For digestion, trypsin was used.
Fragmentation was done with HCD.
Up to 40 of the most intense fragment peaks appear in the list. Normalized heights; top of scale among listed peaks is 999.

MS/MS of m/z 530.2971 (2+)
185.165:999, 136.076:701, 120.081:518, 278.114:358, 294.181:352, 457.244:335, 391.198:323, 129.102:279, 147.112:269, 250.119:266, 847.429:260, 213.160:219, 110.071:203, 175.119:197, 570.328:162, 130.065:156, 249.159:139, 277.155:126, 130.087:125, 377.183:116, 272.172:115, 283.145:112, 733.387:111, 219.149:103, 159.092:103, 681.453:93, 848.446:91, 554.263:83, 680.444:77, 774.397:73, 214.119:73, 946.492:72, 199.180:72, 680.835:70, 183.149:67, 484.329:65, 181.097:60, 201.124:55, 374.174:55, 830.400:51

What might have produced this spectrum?
LVNYIYFK [0.99]

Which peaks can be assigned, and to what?
F immonium	120.08
y1-H2O+	129.10
y1-NH3+	130.09
Y immonium	136.08
y1+	147.11
a2+	185.17
b2+	213.16
VN internal	214.12
NY-CO internal	250.12
y2-NH3+	277.16
NY internal	278.11
y2+	294.18
VNY internal	377.18
NYI internal	391.20
y3+	457.24
NYIY internal	554.26
y4+	570.33
y5+	733.39
y6-NH3+	830.40
y6+	847.43
y7+	946.49

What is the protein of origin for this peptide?
Kallistatin (SERPINA4, P29622), residues 209 to 216.